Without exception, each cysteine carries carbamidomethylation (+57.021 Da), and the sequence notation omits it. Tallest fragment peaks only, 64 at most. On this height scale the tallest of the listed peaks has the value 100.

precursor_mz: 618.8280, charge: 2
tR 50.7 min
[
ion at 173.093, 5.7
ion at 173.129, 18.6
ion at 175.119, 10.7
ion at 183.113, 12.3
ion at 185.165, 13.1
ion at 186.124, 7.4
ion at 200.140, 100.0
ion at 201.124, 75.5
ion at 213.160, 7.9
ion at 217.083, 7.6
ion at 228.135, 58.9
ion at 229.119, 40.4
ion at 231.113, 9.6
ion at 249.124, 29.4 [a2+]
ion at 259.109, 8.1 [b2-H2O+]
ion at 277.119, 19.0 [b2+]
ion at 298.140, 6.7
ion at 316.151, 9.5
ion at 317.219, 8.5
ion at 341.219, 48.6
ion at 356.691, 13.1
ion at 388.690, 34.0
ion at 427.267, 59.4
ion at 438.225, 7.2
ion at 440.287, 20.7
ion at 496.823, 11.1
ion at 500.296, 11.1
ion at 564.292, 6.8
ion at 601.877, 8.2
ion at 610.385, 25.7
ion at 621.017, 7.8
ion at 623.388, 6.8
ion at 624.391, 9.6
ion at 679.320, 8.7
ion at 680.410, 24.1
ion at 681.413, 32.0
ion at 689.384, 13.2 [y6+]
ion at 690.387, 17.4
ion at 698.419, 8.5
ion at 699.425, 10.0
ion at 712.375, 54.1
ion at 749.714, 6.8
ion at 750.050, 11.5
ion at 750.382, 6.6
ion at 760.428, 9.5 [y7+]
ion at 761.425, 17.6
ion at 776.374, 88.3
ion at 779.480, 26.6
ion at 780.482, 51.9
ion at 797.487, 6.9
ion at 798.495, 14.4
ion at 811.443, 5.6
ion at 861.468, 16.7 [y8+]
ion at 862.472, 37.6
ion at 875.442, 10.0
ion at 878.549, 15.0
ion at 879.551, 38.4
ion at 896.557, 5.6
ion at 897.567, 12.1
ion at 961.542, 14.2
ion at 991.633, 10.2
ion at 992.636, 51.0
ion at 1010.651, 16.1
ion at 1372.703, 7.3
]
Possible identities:
- EFVTATAELQK | fairly confident
Mods: none; Chemical formula: C55H89N13O19; Calculated mass: 1235.6398 Da; Error: +1.4 ppm; Matched intensity: 7%; From protein: Uncharacterized protein (CHLRE_06g278183v5, A8J916); Location: 340-350; Taxon: Chlamydomonas reinhardtii; Neutral mass: 1235.641 Da; Stretches of unproven order: E1-F2, T6-K11

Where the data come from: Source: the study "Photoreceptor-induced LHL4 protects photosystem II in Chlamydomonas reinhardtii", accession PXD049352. The sample comes from Chlamydomonas reinhardtii. The study examines how the LHC-like protein LHL4, induced by UV-B and blue light photoreceptor signalling in Chlamydomonas reinhardtii, protects photosystem II under light stress. Crosslinking mass spectrometry was applied to LHL4-containing blue native gel bands from thylakoids to map its interaction with monomeric photosystem II core complexes. Enzyme: trypsin. Spectra were acquired on Orbitrap Exploris 480.